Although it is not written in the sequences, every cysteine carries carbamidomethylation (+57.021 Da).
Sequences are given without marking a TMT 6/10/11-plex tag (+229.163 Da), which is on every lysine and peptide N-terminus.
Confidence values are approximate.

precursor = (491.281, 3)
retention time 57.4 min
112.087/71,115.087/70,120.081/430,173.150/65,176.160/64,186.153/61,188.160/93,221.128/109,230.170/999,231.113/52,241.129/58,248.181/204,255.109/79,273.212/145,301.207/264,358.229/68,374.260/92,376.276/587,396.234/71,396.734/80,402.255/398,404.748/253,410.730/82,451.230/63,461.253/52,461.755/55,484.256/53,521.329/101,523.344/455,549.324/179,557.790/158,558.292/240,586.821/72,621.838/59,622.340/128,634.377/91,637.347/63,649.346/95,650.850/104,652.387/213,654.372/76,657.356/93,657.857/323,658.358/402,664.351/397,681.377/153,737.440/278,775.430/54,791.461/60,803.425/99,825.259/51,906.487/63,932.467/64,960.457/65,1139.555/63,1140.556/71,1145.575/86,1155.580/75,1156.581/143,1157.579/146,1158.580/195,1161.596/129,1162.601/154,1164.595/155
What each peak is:
376.276: y1 +K
523.344: y2 +F
652.387: y3 +E
404.748: y4++ +R
301.207: b1 +A
402.255: b2 +T
549.324: b3 +F
664.351: b4 +D
410.730: b5++ +R
634.377: y3-H2O
791.461: y4-NH3
396.234: y4-NH3++
906.487: y5-NH3
803.425: b5-NH3
932.467: b6-NH3
273.212: a1
374.260: a2
521.329: a3
112.087: Imm-R-NH3
120.081: Imm-F
230.170: tag ion
Proposed sequence: ATFDREFK - 0.99
Mods: only the fixed ones
Elemental formula: C62[13C]8H108N14[15N]2O18
Calculated monoisotopic mass: 1470.8237 Da
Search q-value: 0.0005
Organism: Mus musculus
Measured neutral mass: 1470.821 Da

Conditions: The sample under study is from Mus musculus. Conditions of this sample: strain: C57BL/6J background; material: hippocampus; time: postnatal day 20; extract: total proteome (phospho-enrichment flow-through), high-pH reversed-phase fraction; tmt mix: 5 control and 5 Ndr1/2 double knockout hippocampi; fraction: high-pH fraction 4. The proteins had been digested by trypsin. The spectra come from Orbitrap Eclipse, and fragmentation was by HCD.